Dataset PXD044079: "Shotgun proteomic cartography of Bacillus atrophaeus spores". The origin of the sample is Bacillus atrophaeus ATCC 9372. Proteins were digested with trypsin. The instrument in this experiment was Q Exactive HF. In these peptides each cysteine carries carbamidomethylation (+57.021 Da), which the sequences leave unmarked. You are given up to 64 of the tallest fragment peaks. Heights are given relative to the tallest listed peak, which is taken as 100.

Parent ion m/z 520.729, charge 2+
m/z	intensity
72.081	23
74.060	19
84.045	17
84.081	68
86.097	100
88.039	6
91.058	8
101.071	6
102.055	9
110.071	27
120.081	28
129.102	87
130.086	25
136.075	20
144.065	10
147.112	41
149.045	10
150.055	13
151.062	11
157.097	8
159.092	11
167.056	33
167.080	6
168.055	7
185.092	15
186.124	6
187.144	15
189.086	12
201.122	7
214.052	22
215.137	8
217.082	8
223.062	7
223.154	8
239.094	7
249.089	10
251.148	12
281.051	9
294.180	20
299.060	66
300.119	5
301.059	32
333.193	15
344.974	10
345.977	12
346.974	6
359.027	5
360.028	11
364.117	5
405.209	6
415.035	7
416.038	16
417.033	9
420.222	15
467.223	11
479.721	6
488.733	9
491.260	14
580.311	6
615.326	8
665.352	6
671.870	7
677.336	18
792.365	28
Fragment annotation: a_1+ (74.060); K-NH3 immonium (84.081); D immonium (88.039); y_1-H2O+ (129.102); y_1-NH3+ (130.086); y_1+ (147.112); W immonium (159.092); b_2-CH4SO+ (185.092); b_2+ (249.089); b_3-CH4SO+ (300.119); y_2+ (333.193); b_3+ (364.117); y_3+ (420.222); y_4+ (491.260); y_5+ (677.336); y_6+ (792.365)
Best match: TM(ox)DWASWK [99%]
Modified residues: oxidation on M2 | Cleavages seen: 6 of 7 | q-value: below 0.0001 | Source protein: Coproheme decarboxylase (chdC, A0ABN3ZEB8) | Location: 25-32 | Taxon: Bacillus atrophaeus